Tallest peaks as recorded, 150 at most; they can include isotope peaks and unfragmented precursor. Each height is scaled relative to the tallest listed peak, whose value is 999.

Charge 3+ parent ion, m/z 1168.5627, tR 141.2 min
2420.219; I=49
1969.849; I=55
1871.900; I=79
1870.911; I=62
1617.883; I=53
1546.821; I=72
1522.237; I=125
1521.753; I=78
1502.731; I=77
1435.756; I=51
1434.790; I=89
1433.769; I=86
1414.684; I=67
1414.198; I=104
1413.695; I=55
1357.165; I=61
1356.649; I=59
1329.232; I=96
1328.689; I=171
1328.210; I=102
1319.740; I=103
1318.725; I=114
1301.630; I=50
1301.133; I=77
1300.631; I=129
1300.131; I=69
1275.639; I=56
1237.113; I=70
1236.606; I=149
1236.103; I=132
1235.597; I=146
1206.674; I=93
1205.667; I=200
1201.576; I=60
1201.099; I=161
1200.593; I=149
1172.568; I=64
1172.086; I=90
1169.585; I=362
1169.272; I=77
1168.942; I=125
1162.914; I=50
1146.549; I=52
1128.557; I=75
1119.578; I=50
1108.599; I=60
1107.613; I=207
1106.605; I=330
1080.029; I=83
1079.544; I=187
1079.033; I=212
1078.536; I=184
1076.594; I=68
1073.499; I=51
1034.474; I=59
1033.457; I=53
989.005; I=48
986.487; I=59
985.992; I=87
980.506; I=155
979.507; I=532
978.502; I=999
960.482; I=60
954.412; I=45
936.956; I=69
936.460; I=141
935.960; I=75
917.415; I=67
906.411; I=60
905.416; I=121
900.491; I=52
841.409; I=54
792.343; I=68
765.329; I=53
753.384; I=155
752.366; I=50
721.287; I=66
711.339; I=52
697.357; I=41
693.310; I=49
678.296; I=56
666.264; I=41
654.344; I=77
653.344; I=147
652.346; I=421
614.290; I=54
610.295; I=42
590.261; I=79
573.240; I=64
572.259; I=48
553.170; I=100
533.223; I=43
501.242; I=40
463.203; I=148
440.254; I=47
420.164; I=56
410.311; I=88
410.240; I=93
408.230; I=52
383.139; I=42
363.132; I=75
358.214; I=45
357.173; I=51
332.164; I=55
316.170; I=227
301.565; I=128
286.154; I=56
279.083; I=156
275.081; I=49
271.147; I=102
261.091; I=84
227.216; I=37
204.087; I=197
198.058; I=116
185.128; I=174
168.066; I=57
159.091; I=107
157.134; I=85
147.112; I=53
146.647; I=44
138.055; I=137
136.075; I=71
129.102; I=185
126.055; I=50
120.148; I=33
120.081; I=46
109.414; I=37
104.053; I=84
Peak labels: 104.053 -> immonium M | 120.081 -> immonium F | 129.102 -> y1-H2O | 136.075 -> immonium Y | 147.112 -> y1 | 157.134 -> a2 | 159.091 -> immonium W | 185.128 -> b2 | 275.081 -> NC(cam) internal | 279.083 -> MM(ox) internal | 286.154 -> VW internal | 316.170 -> b3 | 363.132 -> M(ox)SQ internal | 408.230 -> y4 | 463.203 -> b4 | 553.170 -> NC(cam)YD internal | 652.346 -> y6 | 653.344 -> y6 13C | 654.344 -> y6 13C2 | 678.296 -> b6 | 753.384 -> y7 | 792.343 -> b7 | 905.416 -> b8 | 906.411 -> b8 13C | 935.960 -> y16++ | 936.460 -> y16++ 13C | 936.956 -> y16++ 13C2 | 960.482 -> y9-H2O | 978.502 -> y9 | 979.507 -> y9 13C | 980.506 -> y9 13C2 | 1034.474 -> b9 | 1078.536 -> y18++ | 1079.033 -> y18++ 13C | 1079.544 -> y18++ 13C2 | 1106.605 -> y10 | 1107.613 -> y10 13C | 1205.667 -> y11 | 1206.674 -> y11 13C | 1235.597 -> y22++ | 1236.103 -> y22++ 13C | 1236.606 -> y22++ 13C2 | 1237.113 -> y22++ 13C3 | 1300.131 -> y23++ | 1300.631 -> y23++ 13C | 1301.133 -> y23++ 13C2 | 1301.630 -> y23++ 13C3 | 1318.725 -> y12 | 1356.649 -> y24++ | 1413.695 -> y25++ | 1414.198 -> y25++ 13C | 1433.769 -> y13 | 1870.911 -> y16 | 1871.900 -> y16 13C
Hits:
1. ALMM(ox)SQNLEAGSVWVNC(cam)YDIVKPQTPFGGFK	likely, 75%
2. ALM(ox)MSQNLEAGSVWVNC(cam)YDIVKPQTPFGGFK	long shot, 25%
The fragments leave the site open.

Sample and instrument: The biological material was derived from Dreissena rostriformis bugensis. Cleavage enzyme: trypsin. The experiment used Q Exactive HF-X as its mass spectrometer.